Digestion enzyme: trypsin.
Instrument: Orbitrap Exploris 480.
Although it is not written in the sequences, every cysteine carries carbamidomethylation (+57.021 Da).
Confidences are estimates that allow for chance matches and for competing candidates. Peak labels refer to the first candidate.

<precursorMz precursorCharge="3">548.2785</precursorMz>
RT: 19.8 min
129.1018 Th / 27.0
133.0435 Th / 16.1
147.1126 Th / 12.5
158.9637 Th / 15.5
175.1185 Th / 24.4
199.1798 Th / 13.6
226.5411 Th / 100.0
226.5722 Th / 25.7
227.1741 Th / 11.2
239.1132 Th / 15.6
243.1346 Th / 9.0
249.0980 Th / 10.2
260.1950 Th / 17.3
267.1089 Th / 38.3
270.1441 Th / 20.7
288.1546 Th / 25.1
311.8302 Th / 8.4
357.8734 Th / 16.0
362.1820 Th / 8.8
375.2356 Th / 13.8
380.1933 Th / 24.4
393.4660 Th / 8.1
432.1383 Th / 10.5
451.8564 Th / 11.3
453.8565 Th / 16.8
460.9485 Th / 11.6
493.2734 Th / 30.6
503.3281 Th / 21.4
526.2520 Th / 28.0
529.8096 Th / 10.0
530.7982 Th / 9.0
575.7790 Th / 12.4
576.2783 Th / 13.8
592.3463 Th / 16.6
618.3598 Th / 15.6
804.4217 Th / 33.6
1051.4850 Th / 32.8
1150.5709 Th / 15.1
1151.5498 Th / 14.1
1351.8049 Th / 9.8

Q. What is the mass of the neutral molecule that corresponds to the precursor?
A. M = (m/z − 1.00728) × 3 = 1641.814 Da.

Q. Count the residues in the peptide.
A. A total of 14 residues.

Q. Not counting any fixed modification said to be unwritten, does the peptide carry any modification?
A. No, nothing to report.

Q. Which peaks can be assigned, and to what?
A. {"y1 +R": 175.1185, "y3 +TV": 375.2356, "y4 +K": 503.3281, "y5 +D": 618.3598, "y7 +GE": 804.4217, "y9 +SC": 1051.4850, "y9(2+)": 526.2520, "y10 +V": 1150.5709, "y10(2+)": 575.7790, "b2 +HE": 267.1089, "b3 +L": 380.1933, "b4 +I": 493.2734, "b5 +V": 592.3463, "b2-H2O": 249.0980, "b3-H2O": 362.1820, "a2": 239.1132, "internal LI-CO": 199.1798, "internal LI": 227.1741, "internal EL": 243.1346, "Imm-C(cam)": 133.0435, "y10(2+) iso1": 576.2783}

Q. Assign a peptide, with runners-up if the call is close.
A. HELIVSCGEDKTVR
How sure: 0.99

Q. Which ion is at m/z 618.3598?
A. At m/z 618.3598 the ion is y5, which denotes the last 5 residues (DKTVR), charge 1+.